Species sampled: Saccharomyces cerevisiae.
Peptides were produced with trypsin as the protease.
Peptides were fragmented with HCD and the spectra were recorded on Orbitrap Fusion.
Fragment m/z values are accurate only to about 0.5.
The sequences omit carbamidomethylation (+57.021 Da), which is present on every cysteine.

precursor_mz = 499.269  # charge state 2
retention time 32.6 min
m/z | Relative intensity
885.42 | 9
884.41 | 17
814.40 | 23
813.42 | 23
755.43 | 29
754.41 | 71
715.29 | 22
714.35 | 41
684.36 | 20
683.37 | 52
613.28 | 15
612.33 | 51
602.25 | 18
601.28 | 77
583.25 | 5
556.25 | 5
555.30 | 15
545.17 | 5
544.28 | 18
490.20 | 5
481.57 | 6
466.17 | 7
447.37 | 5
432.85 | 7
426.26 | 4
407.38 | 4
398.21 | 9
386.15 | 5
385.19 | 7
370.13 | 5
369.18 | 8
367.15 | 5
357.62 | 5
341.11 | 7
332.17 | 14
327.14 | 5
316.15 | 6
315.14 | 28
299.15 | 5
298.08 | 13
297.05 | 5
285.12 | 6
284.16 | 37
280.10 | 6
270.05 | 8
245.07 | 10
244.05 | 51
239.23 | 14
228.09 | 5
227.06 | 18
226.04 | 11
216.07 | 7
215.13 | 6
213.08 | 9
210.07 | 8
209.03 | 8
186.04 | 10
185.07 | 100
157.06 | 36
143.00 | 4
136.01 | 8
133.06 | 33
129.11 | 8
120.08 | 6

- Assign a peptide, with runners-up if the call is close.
  DQAAGGLSIR[Label:13C(6)15N(4)] - 99%

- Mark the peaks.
  185.07  y(1)+
216.07  a(2)+
226.04  b(2)-H2O+
227.06  b(2)-NH3+
244.05  b(2)+
280.10  y(2)-H2O+
297.05  b(3)-H2O+
298.08  b(3)-NH3+ or y(2)+
315.14  b(3)+
367.15  y(3)-H2O+
369.18  b(4)-NH3+
385.19  y(3)+
386.15  b(4)+
426.26  b(5)-NH3+
490.20  prec-H2O++
555.30  y(5)+
556.25  y(5)+ M+1
612.33  y(6)+
613.28  b(7)+
683.37  y(7)+
684.36  y(7)+ M+1
754.41  y(8)+
755.43  y(8)+ M+1
813.42  b(9)+

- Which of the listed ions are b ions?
  b2, b3, b4, b7 and b9.

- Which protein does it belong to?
  26S proteasome regulatory subunit RPN8 (RPN8, Q08723), residues 180 to 189.